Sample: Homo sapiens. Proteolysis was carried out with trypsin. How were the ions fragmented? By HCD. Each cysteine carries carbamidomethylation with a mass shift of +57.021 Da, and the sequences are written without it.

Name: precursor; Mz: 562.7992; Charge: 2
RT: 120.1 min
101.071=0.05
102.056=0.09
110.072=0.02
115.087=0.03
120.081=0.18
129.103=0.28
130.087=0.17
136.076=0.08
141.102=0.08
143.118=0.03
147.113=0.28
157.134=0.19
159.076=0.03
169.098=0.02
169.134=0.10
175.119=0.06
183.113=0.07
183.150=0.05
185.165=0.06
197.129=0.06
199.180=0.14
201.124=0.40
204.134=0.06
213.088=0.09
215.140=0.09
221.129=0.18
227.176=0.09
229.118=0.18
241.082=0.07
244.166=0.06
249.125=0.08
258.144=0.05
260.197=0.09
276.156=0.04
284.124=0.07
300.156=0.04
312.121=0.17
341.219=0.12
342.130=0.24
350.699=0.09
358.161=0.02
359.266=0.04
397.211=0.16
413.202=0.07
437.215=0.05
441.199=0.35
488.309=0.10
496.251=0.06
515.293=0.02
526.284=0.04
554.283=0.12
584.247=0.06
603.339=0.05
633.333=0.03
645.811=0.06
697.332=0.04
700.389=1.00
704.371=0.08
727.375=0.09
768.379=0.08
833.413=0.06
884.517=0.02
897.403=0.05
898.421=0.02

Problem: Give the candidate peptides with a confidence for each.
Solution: (pyro)-QEAIPDEVIK [confident, 99%]

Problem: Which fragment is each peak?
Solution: {"y6": 700.389, "int PDEV": 441.199, "y1-H2O": 129.103, "y1": 147.113, "int PDE": 342.130, "y1-NH3": 130.087, "b3": 312.121, "int AIPD": 397.211, "precursor-NH3^2": 554.283, "y4": 488.309, "y2": 260.197, "a2": 213.088, "y6^2": 350.699, "E immonium": 102.056, "b2": 241.082, "a3": 284.124, "Q immonium": 101.071, "y5": 603.339, "y3": 359.266, "y8": 884.517}